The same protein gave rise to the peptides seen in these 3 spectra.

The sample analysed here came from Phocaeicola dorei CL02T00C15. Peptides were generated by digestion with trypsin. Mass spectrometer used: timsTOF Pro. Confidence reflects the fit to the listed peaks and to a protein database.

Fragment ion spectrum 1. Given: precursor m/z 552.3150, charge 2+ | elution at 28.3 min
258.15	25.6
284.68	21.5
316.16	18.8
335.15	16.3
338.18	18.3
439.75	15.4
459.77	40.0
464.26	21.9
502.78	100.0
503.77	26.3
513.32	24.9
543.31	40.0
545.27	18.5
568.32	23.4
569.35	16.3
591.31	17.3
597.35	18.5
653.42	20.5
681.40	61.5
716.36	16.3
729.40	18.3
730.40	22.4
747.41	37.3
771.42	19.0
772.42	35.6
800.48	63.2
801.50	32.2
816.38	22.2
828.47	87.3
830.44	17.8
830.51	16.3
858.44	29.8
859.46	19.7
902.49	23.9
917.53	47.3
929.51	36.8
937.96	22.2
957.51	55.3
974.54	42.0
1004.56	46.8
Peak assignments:
591.31 y5
747.41 y6 +R
917.53 y8 +GI
1004.56 y9 +S
502.78 y9++
513.32 b5
681.40 b7 +PA
828.47 b8 +F
957.51 b9 +E
258.15 y2-H2O
729.40 y6-H2O
800.48 a8
929.51 a9
543.31 precursor-H2O++
316.16 int(PAF)
Top hit: VSGIRPAFEK
Estimated confidence: 0.99

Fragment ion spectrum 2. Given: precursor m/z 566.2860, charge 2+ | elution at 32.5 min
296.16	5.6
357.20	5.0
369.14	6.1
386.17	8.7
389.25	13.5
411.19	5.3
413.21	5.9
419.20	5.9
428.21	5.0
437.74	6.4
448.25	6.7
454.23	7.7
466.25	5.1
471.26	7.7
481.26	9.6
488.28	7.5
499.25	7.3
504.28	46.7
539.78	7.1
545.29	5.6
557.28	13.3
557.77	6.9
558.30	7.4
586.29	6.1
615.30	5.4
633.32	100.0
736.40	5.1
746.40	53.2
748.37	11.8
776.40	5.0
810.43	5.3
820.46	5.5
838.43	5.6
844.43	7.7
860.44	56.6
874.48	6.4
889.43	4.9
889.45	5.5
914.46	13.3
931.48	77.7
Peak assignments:
389.25 y3 +TLR
504.28 y4 +D
633.32 y5 +E
746.40 y6 +L
860.44 y7 +N
931.48 y8 +A
466.25 y8++
386.17 b4
499.25 b5 +L
615.30 y5-H2O
914.46 y8-NH3
369.14 b4-NH3
471.26 a5
557.28 precursor-H2O++
557.77 precursor-NH3++
428.21 int(EANL)
Top hit: AEANLEDTLR
Estimated confidence: 0.99

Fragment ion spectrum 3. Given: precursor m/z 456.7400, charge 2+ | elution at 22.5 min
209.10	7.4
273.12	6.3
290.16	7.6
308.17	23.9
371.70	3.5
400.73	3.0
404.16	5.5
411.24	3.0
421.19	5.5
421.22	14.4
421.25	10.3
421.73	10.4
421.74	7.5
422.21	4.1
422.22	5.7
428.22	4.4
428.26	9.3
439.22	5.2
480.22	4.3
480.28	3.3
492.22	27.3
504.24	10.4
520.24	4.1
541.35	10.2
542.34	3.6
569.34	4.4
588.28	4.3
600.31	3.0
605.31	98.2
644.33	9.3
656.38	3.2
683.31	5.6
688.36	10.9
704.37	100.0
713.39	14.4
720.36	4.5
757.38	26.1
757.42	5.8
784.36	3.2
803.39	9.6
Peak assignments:
421.19 y3 +MDR
492.22 y4 +A
605.31 y5 +I
704.37 y6 +V
421.22 y7++ +H
209.10 b2 +AH
308.17 b3 +V
421.25 b4 +I
273.12 y2-NH3
404.16 y3-NH3
588.28 y5-NH3
290.16 b3-H2O
720.36 b7-H2O
Top hit: AHVIAMDR
Estimated confidence: 0.99

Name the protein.
UDP-glucose 4-epimerase (galE, A0A5C6KWG7).

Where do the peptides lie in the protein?
VSGIRPAFEK (49-58), AHVIAMDR (245-252), AEANLEDTLR (320-329).

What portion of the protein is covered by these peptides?
Of 344 residues, they cover 28 (8%).